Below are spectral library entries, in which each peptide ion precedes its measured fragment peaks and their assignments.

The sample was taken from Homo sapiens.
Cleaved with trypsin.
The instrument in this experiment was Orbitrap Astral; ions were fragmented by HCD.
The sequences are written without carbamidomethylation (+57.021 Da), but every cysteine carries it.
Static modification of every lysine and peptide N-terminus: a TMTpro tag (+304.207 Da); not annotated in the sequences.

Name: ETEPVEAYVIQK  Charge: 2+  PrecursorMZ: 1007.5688
1666.773: 79
1435.760: 307 b10
1350.788: 423 y9
1322.732: 139
1322.678: 299 b9
1295.681: 114
1278.516: 188
1223.606: 212 b8
1195.621: 86 a8
1193.094: 113
1189.440: 75
1185.614: 126
1154.680: 79 y7
1153.715: 272
1133.547: 110
1061.534: 84
1060.544: 395 b7
1050.873: 80
1045.917: 185
1025.647: 74
999.755: 164
999.054: 100 parent-17^2+
989.506: 185 b6
954.589: 235 y5
936.447: 120
860.467: 226 b5
852.394: 149
844.411: 98
791.538: 140 y4
774.504: 82 y4-17
772.417: 141
717.418: 106
714.234: 126
704.484: 88
692.458: 486 y3
664.348: 1000 b3
661.317: 122
636.350: 215 a3
635.358: 75
594.322: 73
579.385: 514 y2
561.364: 118 y2-18
560.272: 78 PVEAY internal
535.314: 83
531.330: 92
514.263: 101
495.262: 100
451.318: 506 y1
441.190: 146
434.255: 421 b1
430.734: 94
397.204: 73 PVEA internal
395.175: 130
378.212: 170
334.178: 82 AYV internal
326.168: 102 EPV internal
305.212: 153 intact tag
298.140: 76
273.123: 86
267.159: 105
233.179: 164
230.168: 482
213.161: 77
173.150: 118
Assignment confidence: near certain